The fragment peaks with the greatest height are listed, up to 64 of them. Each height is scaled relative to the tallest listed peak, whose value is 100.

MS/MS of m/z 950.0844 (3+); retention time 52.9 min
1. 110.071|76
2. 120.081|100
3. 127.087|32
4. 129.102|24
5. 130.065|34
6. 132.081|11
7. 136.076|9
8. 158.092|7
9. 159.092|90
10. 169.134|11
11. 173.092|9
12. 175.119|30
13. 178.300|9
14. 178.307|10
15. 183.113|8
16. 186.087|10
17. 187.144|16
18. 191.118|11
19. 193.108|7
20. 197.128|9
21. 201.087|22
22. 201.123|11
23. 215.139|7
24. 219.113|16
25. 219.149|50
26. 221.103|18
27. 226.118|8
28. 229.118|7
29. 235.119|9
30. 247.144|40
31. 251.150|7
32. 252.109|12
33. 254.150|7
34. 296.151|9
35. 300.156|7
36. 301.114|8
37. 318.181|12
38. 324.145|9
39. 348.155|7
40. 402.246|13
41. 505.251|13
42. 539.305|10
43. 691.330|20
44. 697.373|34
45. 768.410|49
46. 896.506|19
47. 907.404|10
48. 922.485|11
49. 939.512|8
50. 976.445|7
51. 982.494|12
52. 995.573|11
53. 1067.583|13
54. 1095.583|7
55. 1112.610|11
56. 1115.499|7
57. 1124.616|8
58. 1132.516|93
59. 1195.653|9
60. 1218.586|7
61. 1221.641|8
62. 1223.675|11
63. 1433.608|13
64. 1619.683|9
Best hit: VFAEVNADVM(+15.99)HWGEDPQSEWGWSR
Confidence in the match: fairly confident
Mods: oxidation on M10
Precursor mass error: -1.2 ppm
Matched intensity: 59%
Cleavages seen: 9 of 23
Precursor neutral mass: 2847.231 Da
Peptide ends: one end was not made by the enzyme
Order not fixed by the main ion series: V1-F2, E4-H11, G13-D15, P16-Q17, S18-E19, G21-S23
Ion assignments: 120.081 is immonium F, 1132.516 is y9, 159.092 is immonium W, 110.071 is immonium H, 219.149 is a2, 247.144 is b2, 175.119 is y1, 201.087 is int. AE, 691.330 is y5, 219.113 is int. FA, 1433.608 is y12, 505.251 is y4, 318.181 is b3, 191.118 is int. FA-CO, 201.123 is int. EV-CO, 186.087 is int. NA, 907.404 is y7, 173.092 is int. AE-CO, 296.151 is int. HW-CO, 324.145 is int. HW, 1619.683 is y13, 301.114 is int. NAD, 226.118 is int. PQ, 229.118 is int. EV, 348.155 is int. FAE, 300.156 is int. AEV, 1115.499 is y9-NH3, 158.092 is y1-NH3

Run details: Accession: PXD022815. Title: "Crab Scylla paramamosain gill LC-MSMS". The specimen is from Scylla paramamosain. Proteins were cut into peptides with trypsin. Spectra were recorded on Orbitrap Fusion Lumos using HCD fragmentation.